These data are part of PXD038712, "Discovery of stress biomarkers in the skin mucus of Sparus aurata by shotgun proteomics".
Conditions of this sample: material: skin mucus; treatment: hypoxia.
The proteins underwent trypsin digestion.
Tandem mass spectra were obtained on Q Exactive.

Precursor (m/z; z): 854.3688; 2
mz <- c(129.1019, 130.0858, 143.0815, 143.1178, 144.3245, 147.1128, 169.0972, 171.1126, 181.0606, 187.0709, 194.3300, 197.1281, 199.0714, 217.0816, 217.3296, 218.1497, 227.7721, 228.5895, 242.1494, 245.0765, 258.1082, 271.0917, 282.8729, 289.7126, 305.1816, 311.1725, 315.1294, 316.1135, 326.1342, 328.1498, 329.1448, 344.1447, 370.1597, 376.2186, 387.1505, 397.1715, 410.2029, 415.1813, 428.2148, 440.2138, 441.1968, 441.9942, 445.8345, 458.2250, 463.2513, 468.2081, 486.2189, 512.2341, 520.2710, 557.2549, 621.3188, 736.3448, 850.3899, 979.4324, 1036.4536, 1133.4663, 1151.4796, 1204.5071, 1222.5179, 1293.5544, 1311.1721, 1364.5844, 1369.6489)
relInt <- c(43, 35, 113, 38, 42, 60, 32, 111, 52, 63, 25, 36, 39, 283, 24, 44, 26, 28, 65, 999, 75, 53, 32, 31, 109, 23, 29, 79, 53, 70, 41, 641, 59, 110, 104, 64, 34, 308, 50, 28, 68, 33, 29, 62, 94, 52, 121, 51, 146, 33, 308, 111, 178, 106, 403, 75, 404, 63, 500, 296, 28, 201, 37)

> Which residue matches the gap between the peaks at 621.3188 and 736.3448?
Observed 115.0260, residue mass 115.0269, matched to aspartate (D).

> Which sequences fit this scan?
DEVAAADGENDTGSASAK (almost certain)

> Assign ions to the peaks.
245.0765  b2
344.1447  b3
1222.5179  y13
1151.4796  y12
1036.4536  y11
415.1813  b4
621.3188  y7
1293.5544  y14
217.0816  a2
1364.5844  y15
850.3899  y9
520.2710  y6
486.2189  b5
143.0815  internal AA
171.1126  internal VA
736.3448  y8
376.2186  y4
305.1816  y3
979.4324  y10
463.2513  y5
258.1082  internal AAD
1133.4663  y12-H2O
242.1494  internal VAA
397.1715  b4-H2O
187.0709  internal AD
1204.5071  y13-H2O
458.2250  a5
147.1128  y1
326.1342  b3-H2O
468.2081  b5-H2O
218.1497  y2
129.1019  y1-H2O
329.1448  internal AAAD
143.1178  internal VA-CO
130.0858  y1-NH3
557.2549  b6
315.1294  internal AADG

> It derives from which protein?
DNA-(apurinic or apyrimidinic site) endonuclease (APEX1, A0A671VI81), residues 67 to 84.

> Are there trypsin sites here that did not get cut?
None.

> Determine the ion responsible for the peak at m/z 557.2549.
The ion b6 accounts for m/z 557.2549: the first 6 residues (DEVAAA), charge 1+.